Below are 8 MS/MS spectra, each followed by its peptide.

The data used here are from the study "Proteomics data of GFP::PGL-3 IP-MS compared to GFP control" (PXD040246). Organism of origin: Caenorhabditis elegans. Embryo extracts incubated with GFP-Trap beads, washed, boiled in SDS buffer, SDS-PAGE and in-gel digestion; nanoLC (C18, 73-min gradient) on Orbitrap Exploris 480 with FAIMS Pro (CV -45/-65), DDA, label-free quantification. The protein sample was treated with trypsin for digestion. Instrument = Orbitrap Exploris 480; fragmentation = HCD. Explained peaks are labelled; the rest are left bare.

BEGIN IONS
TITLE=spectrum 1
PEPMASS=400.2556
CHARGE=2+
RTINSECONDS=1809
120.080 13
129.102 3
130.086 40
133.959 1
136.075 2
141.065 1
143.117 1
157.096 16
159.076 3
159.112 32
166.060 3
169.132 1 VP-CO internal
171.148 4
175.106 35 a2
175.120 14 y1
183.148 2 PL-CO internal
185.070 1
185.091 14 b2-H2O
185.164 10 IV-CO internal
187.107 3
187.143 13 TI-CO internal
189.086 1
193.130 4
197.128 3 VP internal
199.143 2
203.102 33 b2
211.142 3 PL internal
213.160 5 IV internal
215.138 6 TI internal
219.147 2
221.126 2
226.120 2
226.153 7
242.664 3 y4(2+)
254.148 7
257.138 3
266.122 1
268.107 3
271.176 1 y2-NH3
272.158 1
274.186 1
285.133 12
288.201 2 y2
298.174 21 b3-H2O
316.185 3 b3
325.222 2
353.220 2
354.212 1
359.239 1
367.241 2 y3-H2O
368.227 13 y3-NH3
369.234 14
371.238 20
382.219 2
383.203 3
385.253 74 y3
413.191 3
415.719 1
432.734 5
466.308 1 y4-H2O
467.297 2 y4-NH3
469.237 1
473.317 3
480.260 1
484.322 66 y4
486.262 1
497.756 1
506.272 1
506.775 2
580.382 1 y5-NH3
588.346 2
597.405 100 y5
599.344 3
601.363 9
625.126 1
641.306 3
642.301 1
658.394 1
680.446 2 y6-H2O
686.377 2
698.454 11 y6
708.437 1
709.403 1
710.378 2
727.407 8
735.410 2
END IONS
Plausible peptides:
#1 TTIVPLR	high
Theoretical neutral mass: 798.4963 Da | Error: +0.4 ppm | Residues whose order the peaks leave open: none

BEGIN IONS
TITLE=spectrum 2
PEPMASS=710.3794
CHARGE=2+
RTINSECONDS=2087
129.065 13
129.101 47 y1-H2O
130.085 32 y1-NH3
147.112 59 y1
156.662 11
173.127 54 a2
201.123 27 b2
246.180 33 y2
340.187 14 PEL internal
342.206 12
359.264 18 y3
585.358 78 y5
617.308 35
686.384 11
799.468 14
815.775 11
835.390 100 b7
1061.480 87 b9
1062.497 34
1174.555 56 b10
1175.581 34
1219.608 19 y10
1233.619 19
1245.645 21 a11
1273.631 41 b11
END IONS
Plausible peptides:
#1 SLSEFRDPELVK	fairly high
Theoretical neutral mass: 1418.7405 Da | Error: +2.6 ppm | Residues whose order the peaks leave open: S1-L2, S3-D7, P8-E9

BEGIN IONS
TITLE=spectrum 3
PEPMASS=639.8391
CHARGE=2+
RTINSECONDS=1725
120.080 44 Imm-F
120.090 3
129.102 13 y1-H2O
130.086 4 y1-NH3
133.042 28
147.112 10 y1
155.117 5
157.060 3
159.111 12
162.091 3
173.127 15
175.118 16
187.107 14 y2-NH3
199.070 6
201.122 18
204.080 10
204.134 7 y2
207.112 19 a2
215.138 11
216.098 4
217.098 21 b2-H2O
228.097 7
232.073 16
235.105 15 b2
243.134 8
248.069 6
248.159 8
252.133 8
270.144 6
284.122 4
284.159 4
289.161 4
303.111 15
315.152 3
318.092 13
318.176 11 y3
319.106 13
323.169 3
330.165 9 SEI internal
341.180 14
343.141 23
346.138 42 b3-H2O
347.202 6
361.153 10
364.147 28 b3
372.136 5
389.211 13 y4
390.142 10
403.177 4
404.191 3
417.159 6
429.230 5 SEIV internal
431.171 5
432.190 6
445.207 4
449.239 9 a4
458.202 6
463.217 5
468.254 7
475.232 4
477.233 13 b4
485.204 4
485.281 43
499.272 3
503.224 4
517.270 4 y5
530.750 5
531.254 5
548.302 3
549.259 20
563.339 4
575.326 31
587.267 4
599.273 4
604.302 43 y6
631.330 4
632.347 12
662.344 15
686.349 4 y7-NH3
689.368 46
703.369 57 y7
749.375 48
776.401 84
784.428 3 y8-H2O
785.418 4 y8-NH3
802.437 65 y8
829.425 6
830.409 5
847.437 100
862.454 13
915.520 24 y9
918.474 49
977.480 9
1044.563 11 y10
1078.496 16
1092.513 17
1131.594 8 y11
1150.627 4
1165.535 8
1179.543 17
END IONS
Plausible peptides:
#1 FSEIVVSQANGK	high
Theoretical neutral mass: 1277.6616 Da | Error: +1.6 ppm | Residues whose order the peaks leave open: none

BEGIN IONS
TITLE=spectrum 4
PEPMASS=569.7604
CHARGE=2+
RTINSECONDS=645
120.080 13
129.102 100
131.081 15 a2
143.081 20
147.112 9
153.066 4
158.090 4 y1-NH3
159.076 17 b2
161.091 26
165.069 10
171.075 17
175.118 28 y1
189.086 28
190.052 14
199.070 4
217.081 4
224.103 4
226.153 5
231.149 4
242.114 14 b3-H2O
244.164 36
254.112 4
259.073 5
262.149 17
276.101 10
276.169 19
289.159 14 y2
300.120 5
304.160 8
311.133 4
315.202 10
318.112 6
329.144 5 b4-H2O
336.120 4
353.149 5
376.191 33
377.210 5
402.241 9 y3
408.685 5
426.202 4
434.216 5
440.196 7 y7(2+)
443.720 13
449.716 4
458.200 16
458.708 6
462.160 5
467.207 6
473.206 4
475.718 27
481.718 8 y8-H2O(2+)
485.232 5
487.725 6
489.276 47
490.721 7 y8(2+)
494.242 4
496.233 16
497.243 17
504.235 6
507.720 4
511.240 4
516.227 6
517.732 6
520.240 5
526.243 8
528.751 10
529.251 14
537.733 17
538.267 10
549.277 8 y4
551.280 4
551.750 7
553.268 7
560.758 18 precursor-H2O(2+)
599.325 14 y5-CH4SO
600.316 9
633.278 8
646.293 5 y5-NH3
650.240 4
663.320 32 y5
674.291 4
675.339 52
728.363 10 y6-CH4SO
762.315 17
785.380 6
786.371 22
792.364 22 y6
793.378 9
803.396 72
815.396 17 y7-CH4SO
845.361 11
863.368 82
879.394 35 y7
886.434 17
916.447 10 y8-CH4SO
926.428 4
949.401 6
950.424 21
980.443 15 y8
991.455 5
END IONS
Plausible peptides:
#1 ASTSENM(ox)LNR	high
Theoretical neutral mass: 1137.5084 Da | Error: -1.9 ppm | Residues whose order the peaks leave open: A1-S2

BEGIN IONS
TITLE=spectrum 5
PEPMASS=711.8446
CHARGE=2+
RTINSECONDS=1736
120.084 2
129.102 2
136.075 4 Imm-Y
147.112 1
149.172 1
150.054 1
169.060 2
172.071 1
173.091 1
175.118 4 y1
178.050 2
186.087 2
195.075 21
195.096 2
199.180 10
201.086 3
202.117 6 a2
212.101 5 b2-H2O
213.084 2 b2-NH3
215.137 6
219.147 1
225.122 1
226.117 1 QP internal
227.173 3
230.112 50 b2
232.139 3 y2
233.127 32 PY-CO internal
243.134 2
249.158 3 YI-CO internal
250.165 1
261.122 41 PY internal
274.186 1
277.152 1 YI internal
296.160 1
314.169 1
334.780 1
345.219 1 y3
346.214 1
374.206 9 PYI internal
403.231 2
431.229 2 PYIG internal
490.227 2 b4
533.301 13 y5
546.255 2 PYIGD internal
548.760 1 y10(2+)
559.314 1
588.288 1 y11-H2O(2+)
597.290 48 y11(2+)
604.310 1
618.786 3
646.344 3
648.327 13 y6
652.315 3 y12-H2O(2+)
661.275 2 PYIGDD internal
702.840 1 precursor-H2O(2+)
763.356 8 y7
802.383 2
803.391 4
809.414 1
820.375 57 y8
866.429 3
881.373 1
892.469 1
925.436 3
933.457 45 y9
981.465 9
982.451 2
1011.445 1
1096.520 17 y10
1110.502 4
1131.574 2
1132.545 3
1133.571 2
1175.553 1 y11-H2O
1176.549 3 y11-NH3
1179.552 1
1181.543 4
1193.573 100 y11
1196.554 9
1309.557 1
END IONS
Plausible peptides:
#1 TQPYIGDDTSIGR	high
Theoretical neutral mass: 1421.6787 Da | Error: -2.8 ppm | Residues whose order the peaks leave open: T1-Q2, T9-S10

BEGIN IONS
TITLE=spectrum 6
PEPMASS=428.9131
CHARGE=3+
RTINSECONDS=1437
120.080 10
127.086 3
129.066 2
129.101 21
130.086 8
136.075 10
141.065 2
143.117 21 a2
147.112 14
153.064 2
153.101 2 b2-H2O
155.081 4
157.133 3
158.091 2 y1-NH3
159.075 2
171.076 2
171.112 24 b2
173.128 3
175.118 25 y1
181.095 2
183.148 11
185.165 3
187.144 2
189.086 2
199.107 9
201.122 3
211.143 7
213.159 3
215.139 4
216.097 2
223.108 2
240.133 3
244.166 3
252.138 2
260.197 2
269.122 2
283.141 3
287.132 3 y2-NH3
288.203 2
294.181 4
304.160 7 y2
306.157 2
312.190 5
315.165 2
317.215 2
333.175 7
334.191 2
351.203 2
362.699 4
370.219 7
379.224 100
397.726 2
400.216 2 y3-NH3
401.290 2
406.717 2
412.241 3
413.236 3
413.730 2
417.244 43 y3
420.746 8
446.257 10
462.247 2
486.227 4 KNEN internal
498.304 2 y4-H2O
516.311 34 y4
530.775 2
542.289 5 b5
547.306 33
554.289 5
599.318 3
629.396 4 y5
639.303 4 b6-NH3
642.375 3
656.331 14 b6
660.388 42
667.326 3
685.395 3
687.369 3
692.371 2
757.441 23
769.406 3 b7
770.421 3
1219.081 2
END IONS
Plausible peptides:
#1 GLKNENIVIER	high
Theoretical neutral mass: 1283.7197 Da | Error: -1.8 ppm | Residues whose order the peaks leave open: G1-L2, K3-E5

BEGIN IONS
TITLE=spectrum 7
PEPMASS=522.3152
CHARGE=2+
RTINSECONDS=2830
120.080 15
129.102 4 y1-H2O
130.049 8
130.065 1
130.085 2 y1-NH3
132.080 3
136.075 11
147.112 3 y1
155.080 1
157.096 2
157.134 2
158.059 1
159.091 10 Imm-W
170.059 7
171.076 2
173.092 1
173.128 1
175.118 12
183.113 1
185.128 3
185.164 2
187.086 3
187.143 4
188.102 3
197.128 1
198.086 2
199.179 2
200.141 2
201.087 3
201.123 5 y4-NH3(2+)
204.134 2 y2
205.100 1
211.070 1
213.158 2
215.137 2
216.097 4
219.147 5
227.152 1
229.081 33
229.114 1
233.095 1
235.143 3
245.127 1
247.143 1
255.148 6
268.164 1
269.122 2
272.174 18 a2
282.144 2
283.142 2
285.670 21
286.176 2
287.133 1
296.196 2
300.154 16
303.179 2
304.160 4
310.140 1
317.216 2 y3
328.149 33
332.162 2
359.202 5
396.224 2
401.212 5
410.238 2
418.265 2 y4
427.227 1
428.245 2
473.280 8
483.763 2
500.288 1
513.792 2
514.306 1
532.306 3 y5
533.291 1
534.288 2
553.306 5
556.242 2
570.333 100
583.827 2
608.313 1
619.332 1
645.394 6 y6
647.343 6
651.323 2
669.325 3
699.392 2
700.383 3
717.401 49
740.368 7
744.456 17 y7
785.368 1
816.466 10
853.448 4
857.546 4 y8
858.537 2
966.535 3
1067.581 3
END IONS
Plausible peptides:
#1 WIVLNTIGK	fairly high
Theoretical neutral mass: 1042.6175 Da | Error: -1.6 ppm | Residues whose order the peaks leave open: none

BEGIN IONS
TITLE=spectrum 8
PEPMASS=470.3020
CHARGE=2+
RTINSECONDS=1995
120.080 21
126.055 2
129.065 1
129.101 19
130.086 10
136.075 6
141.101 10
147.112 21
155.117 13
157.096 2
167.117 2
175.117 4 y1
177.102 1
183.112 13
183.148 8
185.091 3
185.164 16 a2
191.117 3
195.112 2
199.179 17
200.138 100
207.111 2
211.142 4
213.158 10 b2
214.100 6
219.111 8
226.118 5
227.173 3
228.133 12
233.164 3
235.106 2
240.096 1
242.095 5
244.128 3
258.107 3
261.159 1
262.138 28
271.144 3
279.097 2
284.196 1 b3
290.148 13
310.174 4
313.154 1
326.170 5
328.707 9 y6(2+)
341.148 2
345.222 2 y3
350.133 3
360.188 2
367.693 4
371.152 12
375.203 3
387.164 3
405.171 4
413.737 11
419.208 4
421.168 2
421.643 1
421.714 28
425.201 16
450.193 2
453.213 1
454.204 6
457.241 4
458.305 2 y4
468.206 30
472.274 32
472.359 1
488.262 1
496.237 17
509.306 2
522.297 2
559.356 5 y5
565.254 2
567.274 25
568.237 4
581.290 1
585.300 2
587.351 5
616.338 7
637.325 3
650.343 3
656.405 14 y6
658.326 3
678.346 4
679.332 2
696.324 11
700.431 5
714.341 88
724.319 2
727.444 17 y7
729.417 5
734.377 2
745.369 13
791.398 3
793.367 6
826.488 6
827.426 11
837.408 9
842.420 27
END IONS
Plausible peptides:
#1 IVAPTIVAR	fairly high
Theoretical neutral mass: 938.5913 Da | Error: -2.0 ppm | Residues whose order the peaks leave open: I1-V2, V7-A8